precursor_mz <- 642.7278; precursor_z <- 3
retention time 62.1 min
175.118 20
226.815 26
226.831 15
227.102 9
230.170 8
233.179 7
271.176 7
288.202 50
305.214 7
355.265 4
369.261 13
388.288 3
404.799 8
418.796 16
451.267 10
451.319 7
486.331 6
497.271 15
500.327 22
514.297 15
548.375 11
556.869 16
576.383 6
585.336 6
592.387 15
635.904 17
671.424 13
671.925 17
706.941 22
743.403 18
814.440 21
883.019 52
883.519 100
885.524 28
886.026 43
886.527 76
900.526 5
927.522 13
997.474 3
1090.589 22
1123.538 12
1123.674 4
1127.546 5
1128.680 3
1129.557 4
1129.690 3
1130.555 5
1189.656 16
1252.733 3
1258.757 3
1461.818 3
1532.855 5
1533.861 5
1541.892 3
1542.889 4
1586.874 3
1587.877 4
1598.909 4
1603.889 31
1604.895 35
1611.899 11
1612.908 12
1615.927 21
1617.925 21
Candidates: {"[TMTpro]-K[TMTpro]VYLASAAPEIR": "99%"}
Mods: a TMTpro tag on the N-terminus and a TMTpro tag on K1
Theoretical neutral mass: 1925.1595 Da
Precursor error: +1.1 ppm
Bond coverage: 10 of 11
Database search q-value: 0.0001
Fragment ions: 175.118 = y_1; 288.202 = y_2; 514.297 = y_4; 585.336 = y_5; 743.403 = y_7; 814.440 = y_8; 927.522 = y_9; 1090.589 = y_10; 1189.656 = y_11; 369.261 = b_1^2+; 418.796 = b_2^2+; 500.327 = b_3^2+; 556.869 = b_4^2+; 592.387 = b_5^2+; 635.904 = b_6^2+; 671.424 = b_7^2+; 706.941 = b_8^2+; 271.176 = y_2-NH3; 497.271 = y_4-NH3; 305.214 = whole tag; 671.925 = b_7^2+ iso1

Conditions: Peptides were produced with trypsin as the protease. Data were collected on Orbitrap Fusion Lumos.